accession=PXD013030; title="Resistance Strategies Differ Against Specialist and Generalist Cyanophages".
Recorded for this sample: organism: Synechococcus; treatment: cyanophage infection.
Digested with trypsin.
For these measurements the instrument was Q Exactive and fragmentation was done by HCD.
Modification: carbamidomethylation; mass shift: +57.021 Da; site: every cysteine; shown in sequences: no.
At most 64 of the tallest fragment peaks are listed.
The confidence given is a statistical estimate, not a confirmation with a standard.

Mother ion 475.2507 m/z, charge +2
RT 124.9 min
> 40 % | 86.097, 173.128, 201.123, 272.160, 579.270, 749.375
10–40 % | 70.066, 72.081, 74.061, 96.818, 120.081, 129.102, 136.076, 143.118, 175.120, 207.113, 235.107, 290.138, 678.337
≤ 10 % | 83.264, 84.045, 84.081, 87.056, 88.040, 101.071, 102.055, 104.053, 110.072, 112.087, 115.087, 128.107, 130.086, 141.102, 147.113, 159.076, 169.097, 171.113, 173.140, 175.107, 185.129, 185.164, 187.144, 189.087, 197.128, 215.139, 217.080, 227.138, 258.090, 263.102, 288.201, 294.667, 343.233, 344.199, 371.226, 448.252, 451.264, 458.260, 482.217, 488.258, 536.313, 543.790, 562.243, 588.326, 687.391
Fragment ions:
ion	m/z
y1 +R	175.120
y3 +CF	482.217
y4 +P	579.270
y4^2	290.138
y5 +V	678.337
y6 +A	749.375
b2 +SL	201.123
b3 +A	272.160
b4 +V	371.226
y4-NH3	562.243
a2	173.128
a4	343.233
int(AV-CO)	143.118
int(AV)	171.113
int(LA)	185.129
int(VP)	197.128
int(PC)	258.090
P immonium	70.066
V immonium	72.081
L/I immonium	86.097
R-NH3 immonium	112.087
F immonium	120.081
Potential peptides:
* SLAVPCFR, probability 0.98
Modifications: only the fixed ones
Elemental formula: C42H68N12O11S
Theoretical neutral mass: 948.4851 Da
Error: +1.8 ppm
Explained intensity: 72%
Backbone bonds with an ion: 5 of 7
Measured neutral mass: 948.487 Da
Termini: one end was not made by the enzyme
Stretches of unproven order: S1-L2, C6-F7